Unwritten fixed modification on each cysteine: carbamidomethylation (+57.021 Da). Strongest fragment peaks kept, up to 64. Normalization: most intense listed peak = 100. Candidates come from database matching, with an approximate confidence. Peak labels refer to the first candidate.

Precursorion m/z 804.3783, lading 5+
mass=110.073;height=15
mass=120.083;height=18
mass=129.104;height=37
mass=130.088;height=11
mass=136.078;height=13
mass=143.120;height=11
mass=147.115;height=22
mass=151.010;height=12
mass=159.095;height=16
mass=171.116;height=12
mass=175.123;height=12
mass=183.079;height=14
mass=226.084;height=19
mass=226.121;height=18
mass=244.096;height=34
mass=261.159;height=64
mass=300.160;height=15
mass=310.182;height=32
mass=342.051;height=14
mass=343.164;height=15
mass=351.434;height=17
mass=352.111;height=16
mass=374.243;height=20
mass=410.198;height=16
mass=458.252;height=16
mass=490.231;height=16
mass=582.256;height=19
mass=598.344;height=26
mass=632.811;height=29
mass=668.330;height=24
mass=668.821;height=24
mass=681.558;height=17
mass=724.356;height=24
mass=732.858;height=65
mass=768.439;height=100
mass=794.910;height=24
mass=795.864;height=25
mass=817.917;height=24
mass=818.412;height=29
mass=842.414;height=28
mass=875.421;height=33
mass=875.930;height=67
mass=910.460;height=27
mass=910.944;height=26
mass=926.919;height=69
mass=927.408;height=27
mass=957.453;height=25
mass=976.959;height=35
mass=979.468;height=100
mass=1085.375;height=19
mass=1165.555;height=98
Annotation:
979.47 → y8
1165.56 → y9
732.86 → y12++
261.16 → y2
129.10 → y1-H2O
632.81 → y10++
818.41 → y14++ iso1
842.41 → y7
910.46 → y16++
598.34 → y5
817.92 → y14++
668.33 → y11++
147.12 → y1
374.24 → y3
490.23 → y8++
159.10 → imm(W)
343.16 → int(VDQ)
300.16 → int(GIE)
110.07 → imm(H)
130.09 → y1-NH3
Plausible peptides:
#1 QEVQRLTRACHQAM[Oxidation]MVDQANGIEAVWHDESHLNK (45%)
#2 QEVQRLTRACHQAMM[Oxidation]VDQANGIEAVWHDESHLNK (45%)
Positional isomers that this scan does not fully resolve.
Observed mass: 4016.855 Da

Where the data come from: The specimen is from Homo sapiens. Fragmented using HCD.